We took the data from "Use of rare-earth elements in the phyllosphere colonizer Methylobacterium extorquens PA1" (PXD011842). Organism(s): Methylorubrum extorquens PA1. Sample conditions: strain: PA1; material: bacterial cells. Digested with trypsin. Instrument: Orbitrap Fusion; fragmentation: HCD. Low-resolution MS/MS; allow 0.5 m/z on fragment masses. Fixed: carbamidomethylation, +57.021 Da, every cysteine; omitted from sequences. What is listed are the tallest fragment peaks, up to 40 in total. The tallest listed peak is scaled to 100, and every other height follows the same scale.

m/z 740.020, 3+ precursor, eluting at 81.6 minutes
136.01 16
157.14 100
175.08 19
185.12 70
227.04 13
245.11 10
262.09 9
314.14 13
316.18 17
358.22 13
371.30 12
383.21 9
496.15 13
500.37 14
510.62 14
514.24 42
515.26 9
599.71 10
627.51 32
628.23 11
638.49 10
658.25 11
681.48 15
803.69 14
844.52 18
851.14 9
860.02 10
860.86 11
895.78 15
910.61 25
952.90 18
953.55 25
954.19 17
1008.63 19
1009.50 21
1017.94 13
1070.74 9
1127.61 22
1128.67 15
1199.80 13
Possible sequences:
  ALEDALEDYAGCAVIISHDR 99%
Molecular formula: C94H148N26O34S; Monoisotopic mass: 2217.0372 Da; Matched intensity: 67%; Bond coverage: 12 of 19; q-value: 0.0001; Species: Methylorubrum extorquens; Order not shown by the fragments: A1-L2, E7-Y9, A13-I15, S17-D19
Assignments: 175.08 = y1 +R; 514.24 = y4 +SHD; 627.51 = y5 +I; 910.61 = y8 +AVI; 1070.74 = y9 +C; 1127.61 = y10 +G; 599.71 = y11^2 +A; 803.69 = y14^2 +EDY; 860.02 = y15^2 +L; 895.78 = y16^2 +A; 952.90 = y17^2 +D; 1017.94 = y18^2 +E; 185.12 = b2 +AL; 314.14 = b3 +E; 500.37 = b5 +DA; 851.14 = y15-H2O^2; 1008.63 = y18-H2O^2; 157.14 = a2 or y1-H2O; 681.48 = y12^2 or b13-H2O^2; 136.01 = imm Y; 515.26 = y4 13C; 1128.67 = y10 13C